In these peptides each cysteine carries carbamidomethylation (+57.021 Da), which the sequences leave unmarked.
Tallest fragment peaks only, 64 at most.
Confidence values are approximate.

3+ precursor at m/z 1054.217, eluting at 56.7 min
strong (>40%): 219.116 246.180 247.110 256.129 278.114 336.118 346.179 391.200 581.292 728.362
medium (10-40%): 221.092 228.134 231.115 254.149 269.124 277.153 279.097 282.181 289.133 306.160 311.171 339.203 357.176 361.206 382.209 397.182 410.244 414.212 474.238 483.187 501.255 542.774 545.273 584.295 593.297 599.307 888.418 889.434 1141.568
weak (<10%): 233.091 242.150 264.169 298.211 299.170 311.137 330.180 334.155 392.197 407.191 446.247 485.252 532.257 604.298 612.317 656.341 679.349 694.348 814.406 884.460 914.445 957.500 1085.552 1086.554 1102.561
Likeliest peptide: M[+15.9949]VVGAAGGTQITTATALAIIYNLWFGYDVK
Chance of being right: 0.90
Mods: oxidation on M1; Molecular formula: C146H226N34O42S; Monoisotopic mass: 3159.6315 Da; Intensity explained: 68%; Bond coverage: 12 of 29; Order taken from the database: M1-V2, G4-A5, G7-Q10, I11-T12, T13-Y21, N22-L23, G26-Y27, V29-K30
Peak identities:
- b3, 346.179
- a2, 219.116
- b2, 247.110
- y5, 581.292
- y2, 246.180
- internal YN, 278.114
- internal IYN, 391.200
- internal GYD, 336.118
- y6, 728.362
- internal FGYD, 483.187
- b6, 545.273
- internal NL, 228.134
- b3-CH4SO, 282.181
- b10, 888.418
- y3, 361.206
- b5, 474.238
- internal YD, 279.097
- b4-CH4SO, 339.203
- internal GY, 221.092
- internal NLW, 414.212
- y9, 1141.568
- internal WF-CO, 306.160
- internal IY, 277.153
- y7, 914.445
- internal WF, 334.155
- internal VGAA, 299.170
- b12, 1102.561
- internal LAI, 298.211
- internal QI, 242.150

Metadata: This sample is of Homo sapiens origin. Sample conditions: material: urinary exosomes. The digest was prepared with trypsin. Fragmented by HCD.